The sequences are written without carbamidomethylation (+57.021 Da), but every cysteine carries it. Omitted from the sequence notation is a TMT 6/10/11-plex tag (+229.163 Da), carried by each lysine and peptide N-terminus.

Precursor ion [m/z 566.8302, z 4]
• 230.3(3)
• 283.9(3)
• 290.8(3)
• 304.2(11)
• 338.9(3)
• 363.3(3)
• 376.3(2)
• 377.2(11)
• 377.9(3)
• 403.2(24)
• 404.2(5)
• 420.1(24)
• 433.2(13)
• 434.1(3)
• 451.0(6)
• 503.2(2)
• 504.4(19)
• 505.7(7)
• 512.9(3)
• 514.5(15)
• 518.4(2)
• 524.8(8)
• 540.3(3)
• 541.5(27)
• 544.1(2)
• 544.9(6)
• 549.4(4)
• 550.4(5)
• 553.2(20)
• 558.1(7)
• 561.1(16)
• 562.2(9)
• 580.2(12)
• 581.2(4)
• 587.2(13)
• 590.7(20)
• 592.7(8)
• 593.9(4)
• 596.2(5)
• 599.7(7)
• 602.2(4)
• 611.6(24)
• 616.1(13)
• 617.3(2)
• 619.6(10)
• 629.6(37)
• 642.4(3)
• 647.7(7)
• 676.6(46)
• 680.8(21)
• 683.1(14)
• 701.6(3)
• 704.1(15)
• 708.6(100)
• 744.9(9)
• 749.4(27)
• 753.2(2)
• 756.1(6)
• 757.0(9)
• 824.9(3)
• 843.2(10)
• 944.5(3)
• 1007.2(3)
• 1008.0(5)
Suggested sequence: CILHFKPCGLFGK
Conf.: firm
Formula: C97[13C]12H173N22[15N]3O22S2
Error: -1.1 ppm
Bond coverage: 8 of 12
Taxon: Mus musculus
Interpreted peaks:
376.3  y1
377.2  b4++
420.1  b6+++
433.2  y2
434.1  y2 M+1
503.2  b2
504.4  y7++
580.2  y3
581.2  y3 M+1
611.6  b11+++
629.6  b6++
683.1  y8++
753.2  b4
824.9  y10++
843.2  b10++

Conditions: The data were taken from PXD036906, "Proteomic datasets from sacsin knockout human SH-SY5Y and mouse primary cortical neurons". The sample originates from Mus musculus. The study asks how loss of sacsin, the protein mutated in the inherited cerebellar ataxia ARSACS, causes cellular deficits. Sacsin knockout and wild type human SH-SY5Y cells and mouse primary cortical neurons were profiled by proteome, phosphoproteome, kinome and surfaceome analyses. The single run here is a TMT-multiplexed primary neuron proteome search result that combines both genotypes. Proteolytic enzyme: trypsin. Precursor fragmentation: CID. Fragment masses are of low resolution, good to about 0.5 m/z.